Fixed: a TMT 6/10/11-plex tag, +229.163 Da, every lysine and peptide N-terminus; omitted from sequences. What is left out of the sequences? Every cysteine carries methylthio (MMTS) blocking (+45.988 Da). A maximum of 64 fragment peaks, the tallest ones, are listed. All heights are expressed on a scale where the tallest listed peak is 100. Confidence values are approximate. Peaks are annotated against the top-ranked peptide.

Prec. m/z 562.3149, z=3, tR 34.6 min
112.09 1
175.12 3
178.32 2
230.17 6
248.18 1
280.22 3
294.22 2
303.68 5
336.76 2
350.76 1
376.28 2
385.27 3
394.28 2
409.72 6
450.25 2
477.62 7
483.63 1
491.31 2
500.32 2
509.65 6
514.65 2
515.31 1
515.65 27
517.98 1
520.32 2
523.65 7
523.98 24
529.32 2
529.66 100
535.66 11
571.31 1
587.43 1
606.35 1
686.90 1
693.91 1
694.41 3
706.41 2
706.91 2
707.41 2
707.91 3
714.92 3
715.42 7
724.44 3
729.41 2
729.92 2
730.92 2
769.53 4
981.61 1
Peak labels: 175.12 = y1+, 450.25 = y3+, 606.35 = y4+, 303.68 = y4++, 409.72 = y6++, 587.43 = b1+, 294.22 = b1++, 350.76 = b2++, 769.53 = b3-H3PO4+, 385.27 = b3-H3PO4++, 981.61 = b5-H3PO4+, 491.31 = b5-H3PO4++, 529.66 = parent-H3PO4+++, 112.09 = R-NH3 immonium, 230.17 = intact tag
Ranking: {"KIS[+79.9663]PDRFQR": "high, 99%"}
Modifications: phosphorylation on S3; Precursor mass error: +0.1 ppm; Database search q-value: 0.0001; Precursor neutral mass: 1683.923 Da; Order taken from the database: P4-D5, F7-Q8

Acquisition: The sample comes from Mus musculus. Experimental condition: strain: C57BL/6J; material: quadriceps muscle; extract: TiO2 phosphopeptide enrichment (acetyl-lysine flow-through); sex: male; mixed groups: young, aged, aged + Corylin, pooled reference. The protein sample was treated with trypsin for digestion. For these measurements the instrument was Orbitrap Fusion Lumos.